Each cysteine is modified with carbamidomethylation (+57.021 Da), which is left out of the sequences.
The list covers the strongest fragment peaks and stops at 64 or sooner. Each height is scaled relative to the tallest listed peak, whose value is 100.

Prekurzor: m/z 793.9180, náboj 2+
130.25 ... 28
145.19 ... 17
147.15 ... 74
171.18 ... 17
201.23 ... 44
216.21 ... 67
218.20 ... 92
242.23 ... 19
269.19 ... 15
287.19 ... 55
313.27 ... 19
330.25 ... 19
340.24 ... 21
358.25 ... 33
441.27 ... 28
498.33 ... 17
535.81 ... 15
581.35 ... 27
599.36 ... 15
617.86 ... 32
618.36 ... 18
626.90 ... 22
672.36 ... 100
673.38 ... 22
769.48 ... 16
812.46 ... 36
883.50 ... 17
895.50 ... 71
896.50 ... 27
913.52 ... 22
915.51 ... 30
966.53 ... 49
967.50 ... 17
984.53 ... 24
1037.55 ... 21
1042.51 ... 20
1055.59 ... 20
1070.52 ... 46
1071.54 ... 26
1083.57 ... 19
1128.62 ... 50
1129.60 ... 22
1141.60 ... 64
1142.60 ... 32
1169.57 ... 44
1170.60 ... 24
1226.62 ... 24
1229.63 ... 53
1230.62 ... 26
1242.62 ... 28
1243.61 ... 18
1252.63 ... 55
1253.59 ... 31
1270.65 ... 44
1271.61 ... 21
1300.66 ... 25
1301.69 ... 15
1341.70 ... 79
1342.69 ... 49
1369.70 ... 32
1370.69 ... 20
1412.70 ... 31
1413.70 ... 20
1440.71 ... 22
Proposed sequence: SGAAATGRPPGFVTVAQ (confidence 99%)
Elemental formula: C69H111N21O22; Matched intensity: 55%; Backbone bonds with an ion: 12 of 16; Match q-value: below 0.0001; Residues whose order the peaks leave open: S1-G2, G7-R8, P10-F12
Fragment assignments: b_8 at 672.36, y_2 at 218.20, y_1 at 147.15, b_3 at 216.21, b_14-H2O at 1252.63, b_4 at 287.19, y_12 at 1229.63, y_11 at 1128.62, b_12 at 1070.52, b_13 at 1169.57, b_14 at 1270.65, b_5 at 358.25, b_15 at 1369.70, b_14-H2O isotope at 1253.59, y_9 at 915.51, b_6-H2O at 441.27, y_12 isotope at 1230.62, y_13 at 1300.66, b_13 isotope at 1170.60, y_11 isotope at 1129.60, b_8 isotope at 673.38, b_16 at 1440.71, b_5-H2O at 340.24, b_14 isotope at 1271.61, b_15 isotope at 1370.69, a_5 at 330.25, b_2 at 145.19, b_7-H2O at 498.33, b_9 at 769.48, b_12++ at 535.81, b_4-H2O at 269.19, y_13 isotope at 1301.69

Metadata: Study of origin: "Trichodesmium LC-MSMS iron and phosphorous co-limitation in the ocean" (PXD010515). Organism(s): Trichodesmium erythraeum IMS101. Conditions of this sample: strain: IMS101. The proteins had been digested by trypsin. Analysis was carried out on Orbitrap Fusion. Fragment masses are of low resolution, good to about 0.5 m/z.